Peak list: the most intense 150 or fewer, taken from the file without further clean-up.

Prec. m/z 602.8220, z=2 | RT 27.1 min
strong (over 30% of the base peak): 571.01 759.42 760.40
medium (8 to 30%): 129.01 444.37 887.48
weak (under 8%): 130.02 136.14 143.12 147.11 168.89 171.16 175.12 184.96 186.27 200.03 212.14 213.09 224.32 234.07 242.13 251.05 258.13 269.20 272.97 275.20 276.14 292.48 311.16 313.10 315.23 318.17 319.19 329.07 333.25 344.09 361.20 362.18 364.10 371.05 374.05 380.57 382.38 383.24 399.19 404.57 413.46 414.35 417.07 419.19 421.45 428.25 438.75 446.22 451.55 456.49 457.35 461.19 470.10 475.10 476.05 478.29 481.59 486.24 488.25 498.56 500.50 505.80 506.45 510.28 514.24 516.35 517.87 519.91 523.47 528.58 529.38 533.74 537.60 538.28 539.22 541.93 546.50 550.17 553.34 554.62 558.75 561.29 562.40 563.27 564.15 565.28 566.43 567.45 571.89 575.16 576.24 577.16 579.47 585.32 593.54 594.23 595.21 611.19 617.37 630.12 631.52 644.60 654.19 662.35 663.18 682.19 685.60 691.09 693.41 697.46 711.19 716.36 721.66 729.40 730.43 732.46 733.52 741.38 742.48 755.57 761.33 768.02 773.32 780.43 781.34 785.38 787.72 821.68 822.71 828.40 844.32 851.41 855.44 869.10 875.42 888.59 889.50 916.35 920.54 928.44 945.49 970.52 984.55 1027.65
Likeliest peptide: LGM[+15.9949]KPVSDVSR
How sure: high, 99%
Theoretical neutral mass: 1203.6282 Da
Cleavages seen: 8 of 10
Order not fixed by the main ion series: S7-D8, V9-S10
Fragment matches:
- 175.12: y(1)
- 361.20: y(3)
- 563.27: y(5)
- 662.35: y(6)
- 759.42: y(7)
- 887.48: y(8)
- 444.37: y(8) 2+
- 517.87: y(9) 2+
- 546.50: y(10) 2+
- 171.16: b(2)
- 318.17: b(3)
- 741.38: y(7)-H2O
- 362.18: y(3) isotope
- 564.15: y(5) isotope
- 663.18: y(6) isotope
- 760.40: y(7) isotope
- 888.59: y(8) isotope

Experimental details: The sample derives from Arabidopsis thaliana. The study asks how CLE45 peptide signalling through the receptor kinase BAM3 regulates its downstream effector MAKR5 in Arabidopsis vascular development. MAKR5-GFP was immunoprecipitated from wild-type or bam3-2 backgrounds after mock or CLE45 treatment in three experiments (roots, seedlings, VISUAL-assay cotyledons). Interactors and MAKR5 phosphorylation were analysed by LC-MS/MS. Experimental condition: treatment: CLE45 peptide; material: roots; dose: 20 nM; time: 3 h treatment; extract: anti-GFP immunoprecipitate, gel lane 15-250 kDa. The protease used was trypsin. Spectrometer: Orbitrap Fusion. Expect fragment mass errors of up to 0.5 m/z.